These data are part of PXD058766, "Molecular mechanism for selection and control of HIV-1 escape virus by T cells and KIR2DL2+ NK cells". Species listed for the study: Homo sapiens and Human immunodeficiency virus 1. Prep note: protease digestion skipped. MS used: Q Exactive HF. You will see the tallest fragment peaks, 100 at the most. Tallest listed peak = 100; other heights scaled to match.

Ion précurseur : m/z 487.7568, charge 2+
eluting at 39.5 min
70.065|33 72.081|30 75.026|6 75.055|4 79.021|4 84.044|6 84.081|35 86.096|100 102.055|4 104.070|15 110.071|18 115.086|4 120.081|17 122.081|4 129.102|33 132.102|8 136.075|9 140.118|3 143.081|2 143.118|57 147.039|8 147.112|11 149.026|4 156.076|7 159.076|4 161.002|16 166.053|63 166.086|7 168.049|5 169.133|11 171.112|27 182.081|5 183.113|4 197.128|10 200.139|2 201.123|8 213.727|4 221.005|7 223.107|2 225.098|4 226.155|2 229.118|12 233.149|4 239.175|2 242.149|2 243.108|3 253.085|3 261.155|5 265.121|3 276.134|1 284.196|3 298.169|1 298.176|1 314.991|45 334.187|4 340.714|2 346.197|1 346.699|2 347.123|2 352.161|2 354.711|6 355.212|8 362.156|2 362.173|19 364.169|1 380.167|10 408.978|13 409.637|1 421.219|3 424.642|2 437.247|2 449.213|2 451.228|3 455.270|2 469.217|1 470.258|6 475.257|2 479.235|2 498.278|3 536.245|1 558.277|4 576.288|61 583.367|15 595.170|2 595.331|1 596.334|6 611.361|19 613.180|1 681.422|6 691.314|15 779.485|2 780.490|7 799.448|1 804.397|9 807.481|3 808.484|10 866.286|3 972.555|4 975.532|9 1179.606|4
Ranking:
1. GIIDPVHSH, 99%
Modifications: none | Elemental formula: C43H67N13O13 | Error: +0.9 ppm | Matched intensity: 41% | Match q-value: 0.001 | Residues whose order the peaks leave open: G1-I2
Labelled peaks: 156.076 -> y1 | 243.108 -> y2 | 380.167 -> y3 | 479.235 -> y4 | 576.288 -> y5 | 691.314 -> y6 | 804.397 -> y7 | 171.112 -> b2 | 284.196 -> b3 | 225.098 -> y2-H2O | 362.156 -> y3-H2O | 558.277 -> y5-H2O | 143.118 -> a2 | 334.187 -> int. PVH | 421.219 -> int. PVHS | 449.213 -> int. DPVH | 70.065 -> imm(P) | 72.081 -> imm(V) | 86.096 -> imm(L/I) | 110.071 -> imm(H)